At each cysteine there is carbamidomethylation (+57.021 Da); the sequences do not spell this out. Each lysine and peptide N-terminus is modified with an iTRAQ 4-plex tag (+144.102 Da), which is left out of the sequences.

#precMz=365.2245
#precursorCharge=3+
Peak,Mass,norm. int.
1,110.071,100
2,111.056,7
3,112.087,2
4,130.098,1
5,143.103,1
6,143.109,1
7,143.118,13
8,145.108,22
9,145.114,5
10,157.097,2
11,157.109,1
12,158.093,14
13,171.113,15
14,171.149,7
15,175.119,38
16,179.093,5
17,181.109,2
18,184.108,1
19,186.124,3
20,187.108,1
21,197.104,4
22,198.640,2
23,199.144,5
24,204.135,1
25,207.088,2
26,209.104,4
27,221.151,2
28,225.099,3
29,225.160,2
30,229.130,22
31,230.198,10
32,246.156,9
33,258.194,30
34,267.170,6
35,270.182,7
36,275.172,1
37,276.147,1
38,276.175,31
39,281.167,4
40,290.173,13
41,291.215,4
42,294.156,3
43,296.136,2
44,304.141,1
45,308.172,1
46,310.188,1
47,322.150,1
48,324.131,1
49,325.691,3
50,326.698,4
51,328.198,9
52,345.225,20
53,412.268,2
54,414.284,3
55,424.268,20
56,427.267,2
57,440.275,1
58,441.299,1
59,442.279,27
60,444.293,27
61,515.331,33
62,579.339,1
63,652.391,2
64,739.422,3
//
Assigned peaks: 110.071 -> immonium H | 112.087 -> immonium R-NH3 | 143.118 -> AV-CO internal | 145.108 -> intact tag | 157.109 -> y_1-H2O | 158.093 -> y_1-NH3 | 171.113 -> AV internal | 171.149 -> VV-CO internal | 175.119 -> y_1 | 181.109 -> HA-CO internal | 197.104 -> SH-CO internal | 199.144 -> VV internal | 207.088 -> SH-H2O internal | 209.104 -> HA internal | 225.099 -> SH internal | 229.130 -> y_2-NH3 | 230.198 -> a_1 | 246.156 -> y_2 | 258.194 -> b_1 | 270.182 -> AVV internal | 281.167 -> b_4-H2O++ | 290.173 -> b_4++ | 296.136 -> SHA internal | 304.141 -> PSH-H2O internal | 308.172 -> HAV internal | 322.150 -> PSH internal | 325.691 -> b_5++ | 326.698 -> y_6++ | 328.198 -> y_3-NH3 | 345.225 -> y_3 | 414.284 -> a_3 | 424.268 -> b_3-H2O | 427.267 -> y_4-NH3 | 442.279 -> b_3 | 444.293 -> y_4 | 515.331 -> y_5 | 579.339 -> b_4 | 652.391 -> y_6 | 739.422 -> y_7
Best match: IPSHAVVAR, almost certain, 99%
PTMs: only the fixed ones
Molecular formula: C46[13C]3H84N15[15N]O12
Theoretical neutral mass: 1092.6526 Da
Precursor error: -0.8 ppm
Cleavages seen: 8 of 8
From protein: Serotransferrin (Tf, Q921I1)
Organism: Mus musculus
Precursor neutral mass: 1092.652 Da

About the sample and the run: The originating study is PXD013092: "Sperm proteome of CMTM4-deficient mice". Species: Mus musculus. Sample details: material: sperm; itraq mix: Cmtm4 knockout and wild type. Cleavage enzyme: trypsin. Run on Q Exactive.